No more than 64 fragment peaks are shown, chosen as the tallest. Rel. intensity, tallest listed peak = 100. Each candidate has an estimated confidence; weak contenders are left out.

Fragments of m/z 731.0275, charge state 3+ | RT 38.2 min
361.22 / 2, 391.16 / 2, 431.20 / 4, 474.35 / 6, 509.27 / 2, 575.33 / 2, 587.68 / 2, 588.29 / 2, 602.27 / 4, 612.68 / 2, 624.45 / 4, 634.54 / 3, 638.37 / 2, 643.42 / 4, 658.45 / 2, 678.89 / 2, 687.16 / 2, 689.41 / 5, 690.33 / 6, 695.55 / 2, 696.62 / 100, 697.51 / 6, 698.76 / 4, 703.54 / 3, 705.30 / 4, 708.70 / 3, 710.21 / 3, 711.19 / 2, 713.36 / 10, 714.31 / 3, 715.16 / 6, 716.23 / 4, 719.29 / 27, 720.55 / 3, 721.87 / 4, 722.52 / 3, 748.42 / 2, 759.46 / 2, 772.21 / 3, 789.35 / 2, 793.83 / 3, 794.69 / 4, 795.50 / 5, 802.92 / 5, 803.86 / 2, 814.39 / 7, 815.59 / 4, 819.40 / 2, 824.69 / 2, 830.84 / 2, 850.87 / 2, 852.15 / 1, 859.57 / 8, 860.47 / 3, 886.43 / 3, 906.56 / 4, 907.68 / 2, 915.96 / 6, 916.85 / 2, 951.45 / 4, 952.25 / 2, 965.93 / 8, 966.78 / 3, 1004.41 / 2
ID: IDDEELVDQDLSTMLLVDK
Confidence: 0.99
Chemical formula: C93H155N21O37S | Intensity explained: 14% | Bonds covered: 6 of 18 | Precursor neutral mass: 2190.061 Da | Order taken from the database: I1-E5, L6-V7, D8-L11, S12-L15, D18-K19
Assigned peaks: 361.22: y3, 474.35: y4, 906.56: y8, 689.41: y12++, 795.50: y14++, 602.27: b5, 814.39: b7, 965.93: b17++, 815.59: b7 iso1, 907.68: y8 iso1

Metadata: Organism(s): Eubacterium limosum. Digestion enzyme: trypsin. The data come from Orbitrap Fusion. Expect fragment mass errors of up to 0.5 m/z.